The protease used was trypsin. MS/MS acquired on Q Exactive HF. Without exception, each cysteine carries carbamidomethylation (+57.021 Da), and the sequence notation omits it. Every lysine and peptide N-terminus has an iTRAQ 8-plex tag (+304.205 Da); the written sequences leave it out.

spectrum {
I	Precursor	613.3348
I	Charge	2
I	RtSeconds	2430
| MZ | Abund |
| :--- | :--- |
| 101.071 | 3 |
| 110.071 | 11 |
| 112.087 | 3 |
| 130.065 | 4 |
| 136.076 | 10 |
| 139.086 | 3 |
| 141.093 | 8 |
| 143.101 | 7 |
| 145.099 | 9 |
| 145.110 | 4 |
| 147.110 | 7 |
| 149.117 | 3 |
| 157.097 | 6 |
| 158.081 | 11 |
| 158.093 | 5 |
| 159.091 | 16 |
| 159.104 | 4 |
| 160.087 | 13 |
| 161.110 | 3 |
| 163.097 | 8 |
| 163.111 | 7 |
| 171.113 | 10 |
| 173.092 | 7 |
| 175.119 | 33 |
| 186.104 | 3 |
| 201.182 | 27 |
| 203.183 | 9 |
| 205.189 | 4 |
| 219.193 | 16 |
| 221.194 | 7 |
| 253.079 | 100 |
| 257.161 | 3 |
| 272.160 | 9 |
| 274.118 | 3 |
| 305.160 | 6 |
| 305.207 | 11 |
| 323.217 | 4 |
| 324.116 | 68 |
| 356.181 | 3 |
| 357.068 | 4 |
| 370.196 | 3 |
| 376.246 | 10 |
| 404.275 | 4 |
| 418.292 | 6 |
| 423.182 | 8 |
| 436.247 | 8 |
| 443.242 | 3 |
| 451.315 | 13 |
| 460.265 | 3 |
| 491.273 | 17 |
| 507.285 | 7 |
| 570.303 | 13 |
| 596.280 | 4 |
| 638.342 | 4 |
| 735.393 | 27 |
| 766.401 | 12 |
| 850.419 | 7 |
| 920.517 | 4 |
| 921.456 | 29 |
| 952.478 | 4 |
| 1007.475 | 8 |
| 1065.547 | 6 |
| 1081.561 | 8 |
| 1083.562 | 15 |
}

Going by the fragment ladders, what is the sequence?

Precursor at m/z 613.3348 and 2+, hence neutral mass 1224.655 Da.

Here is the y series, read from the C-terminus and starting from water plus a proton (19.018):
y1 175.119: +156.101 = R
y3 460.265: +285.146 = a gap that could be E + R, or V + W
y5 735.393: +275.128 = a gap that could be F + Q
y6 850.419: +115.026 = D
Between the last y ion and the whole peptide (MH+): 375.24 = A with the terminal +304.21

b ions: N-terminus first, starting mass one proton (1.007):
b1 376.246: +375.239 = A with the terminal +304.21
b2 491.273: +115.027 = D
b3 638.342: +147.069 = F
b4 766.401: +128.059 = Q
b5 952.478: +186.077 = W
From the final b ion to the whole peptide (MH+ minus water): 255.17 = a gap that could be R + V

Between the cleavages of b 952.478 and y 175.119, by the precursor mass: 99.07 = V

Spectrum assigned to ADFQWVR (calc. 1224.656 Da).

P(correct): 99%
Interpreted peaks:
  175.119 y1
  460.265 y3
  735.393 y5
  850.419 y6
  376.246 b1
  491.273 b2
  638.342 b3
  766.401 b4
  952.478 b5
  158.093 y1-NH3
  257.161 y2-NH3
  443.242 y3-NH3
  101.071 immonium Q
  112.087 immonium R-NH3
  159.091 immonium W